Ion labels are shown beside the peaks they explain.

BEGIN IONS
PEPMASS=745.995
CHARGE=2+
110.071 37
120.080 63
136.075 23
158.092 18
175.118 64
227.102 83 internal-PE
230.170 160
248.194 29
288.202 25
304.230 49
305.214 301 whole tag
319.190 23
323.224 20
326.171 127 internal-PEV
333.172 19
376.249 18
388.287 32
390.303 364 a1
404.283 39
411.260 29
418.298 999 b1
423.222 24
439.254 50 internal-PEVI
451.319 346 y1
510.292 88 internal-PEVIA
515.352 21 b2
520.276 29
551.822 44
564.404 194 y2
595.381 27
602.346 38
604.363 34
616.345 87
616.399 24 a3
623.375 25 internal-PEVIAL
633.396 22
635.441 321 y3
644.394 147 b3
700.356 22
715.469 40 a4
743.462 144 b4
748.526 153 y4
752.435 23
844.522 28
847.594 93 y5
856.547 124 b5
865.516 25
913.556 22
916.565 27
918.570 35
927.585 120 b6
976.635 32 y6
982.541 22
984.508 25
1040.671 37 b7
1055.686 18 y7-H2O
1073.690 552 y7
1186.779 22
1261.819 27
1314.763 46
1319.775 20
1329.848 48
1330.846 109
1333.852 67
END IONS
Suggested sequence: [TMTpro]-LPEVIALK[TMTpro]
Match confidence: 99%
Other contenders: nothing close
Mods: a TMTpro tag on the N-terminus and a TMTpro tag on K8 | Monoisotopic mass: 1489.9729 Da | Matched intensity: 74% | Backbone bonds with an ion: 7 of 7 | Measured neutral mass: 1489.975 Da

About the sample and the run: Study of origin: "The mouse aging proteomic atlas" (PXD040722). Sampled organism(s): Mus musculus. Sample conditions: strain: C57BL/6J; genotype: wild type; mixed in run: ages 6, 15, 24 and 30 months. For digestion, trypsin was used. Spectrometer: Orbitrap Fusion Lumos.